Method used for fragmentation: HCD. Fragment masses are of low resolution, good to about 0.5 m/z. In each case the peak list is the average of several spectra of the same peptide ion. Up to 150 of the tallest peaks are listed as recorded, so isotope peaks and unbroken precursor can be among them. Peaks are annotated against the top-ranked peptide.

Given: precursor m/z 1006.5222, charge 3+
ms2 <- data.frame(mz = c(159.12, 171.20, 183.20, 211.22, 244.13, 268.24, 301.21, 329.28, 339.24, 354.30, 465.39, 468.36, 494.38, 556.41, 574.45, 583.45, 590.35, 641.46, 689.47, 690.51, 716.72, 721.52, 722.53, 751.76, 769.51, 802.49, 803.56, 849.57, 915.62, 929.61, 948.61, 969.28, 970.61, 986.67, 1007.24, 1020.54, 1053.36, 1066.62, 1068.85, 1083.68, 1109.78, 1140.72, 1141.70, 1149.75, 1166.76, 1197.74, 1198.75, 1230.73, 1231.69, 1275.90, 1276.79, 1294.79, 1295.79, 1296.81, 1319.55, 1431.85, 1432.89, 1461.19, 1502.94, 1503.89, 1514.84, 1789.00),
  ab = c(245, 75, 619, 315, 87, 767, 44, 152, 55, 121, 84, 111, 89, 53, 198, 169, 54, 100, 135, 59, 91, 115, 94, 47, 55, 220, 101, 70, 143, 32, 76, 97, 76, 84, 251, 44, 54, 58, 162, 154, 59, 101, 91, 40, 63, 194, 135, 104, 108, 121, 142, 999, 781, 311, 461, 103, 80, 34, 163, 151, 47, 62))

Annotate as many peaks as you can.
574.45 is y5, 689.47 is y6, 802.49 is y7, 915.62 is y8, 986.67 is y9, 1140.72 is y11, 1197.74 is y12, 1294.79 is y13, 1431.85 is y14, 716.72 is y14++, 1502.94 is y15, 1275.90 is y23++, 1319.55 is y24++, 1461.19 is y27++, 211.22 is b2, 268.24 is b3, 468.36 is b5, 583.45 is b6, 769.51 is b7, 970.61 is b9, 1230.73 is b11, 329.28 is y3-H2O, 556.41 is y5-H2O, 1276.79 is y13-H2O, 183.20 is a2, 1083.68 is y10 or b10, 159.12 is imm(W), 690.51 is y6 13C, 803.56 is y7 13C, 1141.70 is y11 13C, 1198.75 is y12 13C, 1295.79 is y13 13C, 1432.89 is y14 13C, 1503.89 is y15 13C

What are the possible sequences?
PLGISDWNSIFWVAHPGGPAILDQVEAK
How sure: very strong, 99%

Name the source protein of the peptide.
Chalcone synthase WHP1 (WHP1, P24824), residues 292 to 319 (other genes whose proteins hold it: 1).

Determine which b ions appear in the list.
b2, b3, b5, b6, b7, b9 and b11.

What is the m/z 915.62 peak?
What appears at m/z 915.62 is y8, namely the last 8 residues (ILDQVEAK), charge 1+.

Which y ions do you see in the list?
y5, y6, y7, y8, y9, y11, y12, y13, y14, y15, y23, y24 and y27.